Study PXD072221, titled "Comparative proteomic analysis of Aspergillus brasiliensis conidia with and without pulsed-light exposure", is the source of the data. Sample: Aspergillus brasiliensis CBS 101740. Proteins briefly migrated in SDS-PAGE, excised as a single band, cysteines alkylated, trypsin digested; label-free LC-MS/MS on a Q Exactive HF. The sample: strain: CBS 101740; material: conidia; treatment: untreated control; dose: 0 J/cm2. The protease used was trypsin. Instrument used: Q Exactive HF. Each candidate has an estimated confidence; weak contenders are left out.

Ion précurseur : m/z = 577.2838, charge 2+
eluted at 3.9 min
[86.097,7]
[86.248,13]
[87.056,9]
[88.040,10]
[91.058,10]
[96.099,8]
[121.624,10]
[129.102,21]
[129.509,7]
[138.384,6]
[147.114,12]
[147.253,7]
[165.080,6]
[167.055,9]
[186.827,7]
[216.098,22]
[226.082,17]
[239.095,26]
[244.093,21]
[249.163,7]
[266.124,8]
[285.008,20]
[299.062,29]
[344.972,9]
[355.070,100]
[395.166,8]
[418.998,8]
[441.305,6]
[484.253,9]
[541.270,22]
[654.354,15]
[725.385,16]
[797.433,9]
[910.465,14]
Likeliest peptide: NENAAIGAHEK
Certainty: 99%
Mods: none; Calculated monoisotopic mass: 1152.5523 Da; Precursor error: +0.6 ppm; Bond coverage: 6 of 10; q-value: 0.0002; Protein: Sphingolipid long chain base-responsive protein LSP1 (ASPBRDRAFT_25232, A0A1L9V0Y8); Protein positions: 417-427; Taxon: Aspergillus brasiliensis; Measured neutral mass: 1152.553 Da
Peak identities: 86.097 -> immonium L/I, 87.056 -> a1, 129.102 -> y1-18, 147.114 -> y1, 216.098 -> a2, 226.082 -> b2-18, 244.093 -> b2, 266.124 -> int. GAH, 395.166 -> int. GAHE, 484.253 -> y4, 541.270 -> y5, 654.354 -> y6, 725.385 -> y7, 910.465 -> y9